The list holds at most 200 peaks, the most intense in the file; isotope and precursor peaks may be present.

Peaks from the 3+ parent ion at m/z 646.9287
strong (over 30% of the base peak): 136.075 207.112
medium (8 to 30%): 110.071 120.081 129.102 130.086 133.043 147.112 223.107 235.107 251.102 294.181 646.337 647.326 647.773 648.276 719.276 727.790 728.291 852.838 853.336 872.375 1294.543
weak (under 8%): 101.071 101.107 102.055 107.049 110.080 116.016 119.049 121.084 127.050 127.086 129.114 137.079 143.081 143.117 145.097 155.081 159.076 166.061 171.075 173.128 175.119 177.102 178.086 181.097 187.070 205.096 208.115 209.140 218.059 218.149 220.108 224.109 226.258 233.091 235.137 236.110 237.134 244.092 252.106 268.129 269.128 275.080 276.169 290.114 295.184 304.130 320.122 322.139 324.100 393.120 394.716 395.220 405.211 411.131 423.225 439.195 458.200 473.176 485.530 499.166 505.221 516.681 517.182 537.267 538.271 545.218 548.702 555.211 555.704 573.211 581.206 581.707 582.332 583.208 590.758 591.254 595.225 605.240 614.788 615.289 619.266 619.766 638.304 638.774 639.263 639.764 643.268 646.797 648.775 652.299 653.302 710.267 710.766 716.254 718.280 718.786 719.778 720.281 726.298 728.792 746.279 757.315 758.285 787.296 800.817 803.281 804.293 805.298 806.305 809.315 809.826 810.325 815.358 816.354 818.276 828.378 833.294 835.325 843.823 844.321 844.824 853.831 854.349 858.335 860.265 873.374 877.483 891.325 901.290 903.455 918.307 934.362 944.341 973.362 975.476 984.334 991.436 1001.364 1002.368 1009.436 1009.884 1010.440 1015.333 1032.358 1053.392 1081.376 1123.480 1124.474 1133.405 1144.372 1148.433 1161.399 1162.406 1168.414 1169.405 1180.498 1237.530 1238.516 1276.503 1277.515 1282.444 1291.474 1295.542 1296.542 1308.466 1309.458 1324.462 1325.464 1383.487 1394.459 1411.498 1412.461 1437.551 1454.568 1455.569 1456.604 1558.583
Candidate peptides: {"AYSYC[Carbamidomethyl]GGGNHGYDNEFK": 0.99}
Modified residues: carbamidomethylation on C5
Chemical formula: C84H111N23O29S
Calculated monoisotopic mass: 1937.7639 Da
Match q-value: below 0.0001
Precursor neutral mass: 1937.764 Da
Stretches of unproven order: none
What each peak is: y1 = 147.112, y2 = 294.181, y3 = 423.225, y4 = 537.267, y5 = 652.299, y6 = 815.358, y7 = 872.375, y8 = 1009.436, y8 2+ = 505.221, y9 = 1123.480, y10 = 1180.498, y10 2+ = 590.758, y11 = 1237.530, y11 2+ = 619.266, y12 = 1294.543, y13 = 1454.568, y13 2+ = 727.790, y14 2+ = 809.315, y15 2+ = 852.838, y16 2+ = 934.362, b2 = 235.107, b3 = 322.139, y1-H2O = 129.102, y1-NH3 = 130.086, y2-H2O = 276.169, y3-H2O = 405.211, y8-H2O = 991.436, y12-NH3 = 1277.515, y12-H2O 2+ = 638.774, y12-NH3 2+ = 639.263, y13-NH3 = 1437.551, y13-H2O 2+ = 718.786, y13-NH3 2+ = 719.276, y14-NH3 2+ = 800.817, y15-H2O 2+ = 843.823, y15-NH3 2+ = 844.321, b3-H2O = 304.130, a2 = 207.112, int(C[Carbamidomethyl]G) = 218.059, int(YS-CO) = 223.107, int(YS-H2O) = 233.091, int(NE) = 244.092, int(YS) = 251.102, int(C[Carbamidomethyl]GG) = 275.080, int(YC[Carbamidomethyl]) = 324.100, int(SYC[Carbamidomethyl]-H2O) = 393.120, int(SYC[Carbamidomethyl]) = 411.131, int(HGYD) = 473.176, imm K = 101.107, imm E = 102.055, imm H = 110.071, imm F = 120.081, imm C(cam) = 133.043, imm Y = 136.075, imm F 13C = 121.084, imm Y 13C = 137.079, a2 13C = 208.115, int(YS-CO) 13C = 224.109, b2 13C = 236.110, int(YS) 13C = 252.106, y2 13C = 295.184, y4 13C = 538.271, y11 2+ 13C = 619.766, y12-NH3 2+ 13C = 639.764, y5 13C = 653.302, y13-NH3 2+ 13C = 719.778, y13-NH3 2+ 13C2 = 720.281, y13 2+ 13C = 728.291, y13 2+ 13C2 = 728.792, y6 13C = 816.354, y15-NH3 2+ 13C = 844.824, y15 2+ 13C = 853.336, y15 2+ 13C2 = 853.831, y7 13C = 873.374, y8 13C = 1010.440, y9 13C = 1124.474, y12 13C = 1295.542, y12 13C2 = 1296.542, y13 13C = 1455.569

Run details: Digested with trypsin. The measurements were made on Orbitrap Exploris 480.